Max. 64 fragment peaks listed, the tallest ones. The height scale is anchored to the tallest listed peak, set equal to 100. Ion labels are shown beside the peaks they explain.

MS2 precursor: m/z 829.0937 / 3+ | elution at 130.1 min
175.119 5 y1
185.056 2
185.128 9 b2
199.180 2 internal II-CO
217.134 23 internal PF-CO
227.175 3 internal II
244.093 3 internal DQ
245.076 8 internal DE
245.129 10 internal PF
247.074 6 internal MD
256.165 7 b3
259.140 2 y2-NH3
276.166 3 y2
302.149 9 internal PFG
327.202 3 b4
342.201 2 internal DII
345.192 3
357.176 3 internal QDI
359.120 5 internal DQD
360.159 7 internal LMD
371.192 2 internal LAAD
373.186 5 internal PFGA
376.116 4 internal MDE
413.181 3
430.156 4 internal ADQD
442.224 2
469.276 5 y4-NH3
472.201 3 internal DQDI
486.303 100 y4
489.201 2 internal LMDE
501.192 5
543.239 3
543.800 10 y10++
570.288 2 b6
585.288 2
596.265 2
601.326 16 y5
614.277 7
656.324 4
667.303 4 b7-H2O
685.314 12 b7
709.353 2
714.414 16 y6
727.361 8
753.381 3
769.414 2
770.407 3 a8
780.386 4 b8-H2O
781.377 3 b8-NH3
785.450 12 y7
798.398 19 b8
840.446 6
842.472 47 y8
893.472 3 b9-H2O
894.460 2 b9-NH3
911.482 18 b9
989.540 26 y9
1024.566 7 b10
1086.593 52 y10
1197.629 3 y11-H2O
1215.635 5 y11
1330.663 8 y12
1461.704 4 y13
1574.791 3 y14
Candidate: ALAADQDIILMDEPFGALDPITR
Estimated probability: 0.99
Other candidates: none
Modifications: none
Formula: C110H177N27O36S
Monoisotopic mass: 2484.2570 Da
Precursor mass error: +0.9 ppm
Backbone bonds with an ion: 19 of 22
Protein match: Quaternary amine transport ATP-binding protein (IGS65_007385, A0AAX1K1G4)
Organism: Streptococcus mutans
Neutral mass: 2484.259 Da
Residues the ladder does not order: A1-L2, D5-Q6, P20-I21

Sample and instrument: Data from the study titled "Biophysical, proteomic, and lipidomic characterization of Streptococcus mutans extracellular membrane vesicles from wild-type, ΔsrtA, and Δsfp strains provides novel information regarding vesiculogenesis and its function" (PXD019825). The origin of the sample is Streptococcus mutans serotype C. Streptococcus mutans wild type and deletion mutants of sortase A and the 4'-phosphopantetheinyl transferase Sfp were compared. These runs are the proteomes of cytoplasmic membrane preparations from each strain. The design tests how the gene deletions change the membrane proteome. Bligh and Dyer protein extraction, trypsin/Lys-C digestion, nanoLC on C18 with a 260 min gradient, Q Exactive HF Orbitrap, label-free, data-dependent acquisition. Conditions of this sample: material: cytoplasmic membrane; medium: Terleckyj defined medium; genotype: wild type. Enzymatic digestion was performed using trypsin. Tandem mass spectra were obtained on Q Exactive HF.